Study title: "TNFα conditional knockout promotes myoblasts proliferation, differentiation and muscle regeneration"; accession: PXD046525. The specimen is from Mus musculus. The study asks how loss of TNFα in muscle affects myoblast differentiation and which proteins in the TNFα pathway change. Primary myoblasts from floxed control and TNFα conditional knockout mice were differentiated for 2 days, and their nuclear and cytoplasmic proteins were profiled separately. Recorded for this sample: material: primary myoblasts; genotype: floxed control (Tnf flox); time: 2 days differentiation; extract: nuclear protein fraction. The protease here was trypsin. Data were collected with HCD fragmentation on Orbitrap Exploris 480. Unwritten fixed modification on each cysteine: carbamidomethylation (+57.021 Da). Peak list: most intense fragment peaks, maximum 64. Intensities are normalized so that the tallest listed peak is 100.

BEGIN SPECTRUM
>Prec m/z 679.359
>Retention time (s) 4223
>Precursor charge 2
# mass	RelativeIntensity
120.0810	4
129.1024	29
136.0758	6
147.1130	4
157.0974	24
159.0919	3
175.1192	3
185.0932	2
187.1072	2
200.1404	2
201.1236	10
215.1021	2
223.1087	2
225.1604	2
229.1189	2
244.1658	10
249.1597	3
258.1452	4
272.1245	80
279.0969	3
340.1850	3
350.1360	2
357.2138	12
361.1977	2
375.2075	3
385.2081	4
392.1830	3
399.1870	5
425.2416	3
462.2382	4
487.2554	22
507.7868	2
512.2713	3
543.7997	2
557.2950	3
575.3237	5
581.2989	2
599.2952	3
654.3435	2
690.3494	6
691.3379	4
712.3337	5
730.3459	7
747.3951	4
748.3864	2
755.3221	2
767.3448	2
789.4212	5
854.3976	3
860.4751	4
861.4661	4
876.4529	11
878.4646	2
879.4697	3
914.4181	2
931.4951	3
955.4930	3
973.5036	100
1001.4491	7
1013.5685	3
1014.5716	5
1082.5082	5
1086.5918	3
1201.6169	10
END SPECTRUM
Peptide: GVDLPSVDLSMPK
Confidence: 99%
Alternatives: none found
Modifications: none
Formula: C59H100N14O20S
Explained intensity: 76%
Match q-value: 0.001
Taxon: Mus musculus
Neutral mass: 1356.703 Da
Specificity: one end was not made by the enzyme
Assignments: 973.5036 [y9]; 272.1245 [b3]; 129.1024 [a2]; 157.0974 [b2]; 487.2554 [y9++]; 357.2138 [a4]; 876.4529 [y8]; 201.1236 [LS internal]; 1201.6169 [y11]; 244.1658 [y2]; 690.3494 [y6]; 399.1870 [PSVD internal]; 575.3237 [y5]; 789.4212 [y7]; 462.2382 [y4]; 385.2081 [b4]; 147.1130 [y1]; 955.4930 [y9-H2O]; 425.2416 [VDLP internal]; 1086.5918 [y10]; 375.2075 [y3]; 512.2713 [PSVDL internal]; 878.4646 [b9-H2O]; 185.0932 [PS internal]; 187.1072 [SV internal]; 543.7997 [y10++]; 215.1021 [VD internal]; 229.1189 [DL internal]